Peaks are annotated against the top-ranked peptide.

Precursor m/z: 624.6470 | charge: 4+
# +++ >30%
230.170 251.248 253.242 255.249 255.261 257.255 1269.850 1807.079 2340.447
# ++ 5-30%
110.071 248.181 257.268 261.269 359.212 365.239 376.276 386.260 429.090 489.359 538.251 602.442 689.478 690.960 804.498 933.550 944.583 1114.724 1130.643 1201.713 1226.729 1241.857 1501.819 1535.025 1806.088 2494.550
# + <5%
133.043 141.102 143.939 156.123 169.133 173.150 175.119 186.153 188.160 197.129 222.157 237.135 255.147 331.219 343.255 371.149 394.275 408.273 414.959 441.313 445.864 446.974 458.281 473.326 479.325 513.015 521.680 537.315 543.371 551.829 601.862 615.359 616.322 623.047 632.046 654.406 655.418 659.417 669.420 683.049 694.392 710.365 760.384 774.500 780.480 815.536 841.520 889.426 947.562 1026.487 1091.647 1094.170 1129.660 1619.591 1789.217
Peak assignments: 376.276 is y1 | 489.359 is y2 | 602.442 is y3 | 689.478 is y4 | 804.498 is y5 | 933.550 is y6 | 1129.660 is y8 | 1226.729 is y9 | 359.212 is b1 | 458.281 is b2 | 815.536 is b3 | 408.273 is b3++ | 1269.850 is b5 | 521.680 is b8+++ | 1807.079 is b10 | 947.562 is b11++ | 632.046 is b11+++ | 331.219 is a1 | 1241.857 is a5 | 538.251 is int. PPVED | 230.170 is intact tag
Top candidate: [TMT6plex]-EVK[TMT6plex]PK[TMT6plex]PPVEDSLLK[TMT6plex]
Chance of being right: 99%
Mods: a TMT 6/10/11-plex tag on the N-terminus, a TMT 6/10/11-plex tag on K3, a TMT 6/10/11-plex tag on K5 and a TMT 6/10/11-plex tag on K14
Formula: C104[13C]16H203N21[15N]4O30
Calculated monoisotopic mass: 2494.5546 Da
Error: +1.7 ppm
Intensity explained: 28%
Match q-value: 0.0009
Protein match: Aryl hydrocarbon receptor (A0A3Q2DSY3)
Position in protein: 502-515
Protein's organism: Cyprinodon variegatus
Measured neutral mass: 2494.559 Da
Order taken from the database: P4-K5, P7-V8

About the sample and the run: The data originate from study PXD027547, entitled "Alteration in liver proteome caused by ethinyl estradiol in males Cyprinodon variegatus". This sample is of Cyprinodon variegatus origin. Experimental condition: run type: fraction series; material: liver; sex: male; TMT mix: 5 ethinyl estradiol 100 ng/L pools and 5 solvent control (DMSO) pools; time: 7 days exposure. Protease for the digest: trypsin. The experiment used LTQ Orbitrap Elite as its mass spectrometer.